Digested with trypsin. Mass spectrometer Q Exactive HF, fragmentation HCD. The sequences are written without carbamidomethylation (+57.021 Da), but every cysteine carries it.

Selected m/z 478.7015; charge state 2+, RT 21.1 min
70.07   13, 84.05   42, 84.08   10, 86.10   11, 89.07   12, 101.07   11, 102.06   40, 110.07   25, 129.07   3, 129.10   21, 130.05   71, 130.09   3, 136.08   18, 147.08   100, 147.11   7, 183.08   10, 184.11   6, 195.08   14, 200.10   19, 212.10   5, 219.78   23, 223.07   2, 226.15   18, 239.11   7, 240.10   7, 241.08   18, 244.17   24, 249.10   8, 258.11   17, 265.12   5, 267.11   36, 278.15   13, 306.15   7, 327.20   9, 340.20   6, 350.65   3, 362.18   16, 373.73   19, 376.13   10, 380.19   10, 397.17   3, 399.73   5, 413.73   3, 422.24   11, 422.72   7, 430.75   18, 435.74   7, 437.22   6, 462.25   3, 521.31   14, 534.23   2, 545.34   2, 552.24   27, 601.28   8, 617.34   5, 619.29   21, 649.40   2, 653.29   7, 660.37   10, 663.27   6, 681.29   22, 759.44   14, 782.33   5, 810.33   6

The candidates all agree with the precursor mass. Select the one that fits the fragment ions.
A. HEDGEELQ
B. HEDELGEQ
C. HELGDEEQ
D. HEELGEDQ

Answer: C (HELGDEEQ). Ion matches (b and y): 3 for A, 4 for B, 7 for C and 3 for D.

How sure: 99%
Annotation: 84.05 (E-H2O immonium) | 86.10 (L/I immonium) | 101.07 (Q immonium) | 102.06 (E immonium) | 110.07 (H immonium) | 129.07 (y1-H2O) | 130.05 (y1-NH3) | 147.08 (y1) | 239.11 (a2) | 249.10 (b2-H2O) | 258.11 (y2-H2O) | 267.11 (b2) | 362.18 (b3-H2O) | 380.19 (b3) | 437.22 (b4) | 534.23 (b5-H2O) | 552.24 (b5) | 653.29 (a6) | 663.27 (b6-H2O) | 681.29 (b6) | 782.33 (a7) | 810.33 (b7)